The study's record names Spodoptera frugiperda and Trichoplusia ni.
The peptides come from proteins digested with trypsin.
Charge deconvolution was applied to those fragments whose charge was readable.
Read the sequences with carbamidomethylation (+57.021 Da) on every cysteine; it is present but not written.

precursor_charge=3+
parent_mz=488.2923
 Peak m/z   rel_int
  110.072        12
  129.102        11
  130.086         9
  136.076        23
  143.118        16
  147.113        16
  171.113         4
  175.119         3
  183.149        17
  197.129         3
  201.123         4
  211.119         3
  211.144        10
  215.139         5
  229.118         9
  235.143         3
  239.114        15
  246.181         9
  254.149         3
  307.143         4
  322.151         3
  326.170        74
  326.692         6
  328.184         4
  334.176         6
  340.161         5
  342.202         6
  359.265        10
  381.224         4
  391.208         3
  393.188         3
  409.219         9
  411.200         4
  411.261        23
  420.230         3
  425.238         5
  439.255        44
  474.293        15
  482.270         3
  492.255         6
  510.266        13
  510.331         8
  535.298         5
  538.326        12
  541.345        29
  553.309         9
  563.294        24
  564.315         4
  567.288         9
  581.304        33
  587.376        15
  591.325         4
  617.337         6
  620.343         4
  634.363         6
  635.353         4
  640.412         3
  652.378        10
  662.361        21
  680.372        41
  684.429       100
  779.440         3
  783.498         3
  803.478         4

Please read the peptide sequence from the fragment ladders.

The precursor, m/z 488.2923 with charge state 3+, has neutral mass 1461.855 Da.

The y series is read from the C-terminus and starts from water plus a proton (19.018):
y1 147.113: +128.095 = K
y2 246.181: +99.068 = V
y3 359.265: +113.084 = L/I
y4 474.293: +115.028 = D
y5 587.376: +113.083 = L/I
y6 684.429: +97.053 = P
y7 783.498: +99.069 = V
From the end of the y ladder to the whole peptide (MH+): 679.36 = a stretch that the mass alone does not identify

Starting from a proton (1.007), the b series reads from the N-terminus:
b2 171.113: +170.106 = perhaps A + V, or G + L/I (order unknown)
b4 409.219: +238.106 = perhaps H + T (order unknown)
b5 510.266: +101.047 = T
b6 581.304: +71.038 = A
b7 680.372: +99.068 = V
b8 779.440: +99.068 = V

So far the sequence reads <gap 170.106><gap 238.106>TAVVPLDLVK, with masses in place of the unread parts. Each L may be isoleucine.

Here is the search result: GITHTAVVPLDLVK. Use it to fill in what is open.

The gap of 170.106 is GI, calculated 170.106.
The gap of 238.106 is TH, calculated 238.107.
Peptide mass: 1461.856 Da (calculated).

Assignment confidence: almost certain, 99%
Explained peaks: 110.072 = imm. H; 129.102 = y1-H2O; 130.086 = y1-NH3; 143.118 = a2; 147.113 = y1; 171.113 = b2; 183.149 = int(PL-CO); 197.129 = int(VP); 201.123 = int(LD-CO); 211.119 = int(TH-CO); 211.144 = int(PL); 215.139 = int(IT); 229.118 = int(LD); 239.114 = int(TH); 246.181 = y2; 254.149 = b3-H2O; 322.151 = int(THT-H2O); 326.170 = int(PLD); 328.184 = int(DLV); 340.161 = int(THT); 342.202 = int(LDL); 359.265 = y3; 381.224 = a4; 391.208 = b4-H2O; 409.219 = b4; 411.200 = int(THTA); 425.238 = int(VPLD); 439.255 = int(PLDL); 474.293 = y4; 482.270 = a5; 492.255 = b5-H2O; 510.266 = b5; 538.326 = int(PLDLV); 553.309 = a6; 563.294 = b6-H2O; 581.304 = b6; 587.376 = y5; 652.378 = a7; 662.361 = b7-H2O; 680.372 = b7; 684.429 = y6; 779.440 = b8; 783.498 = y7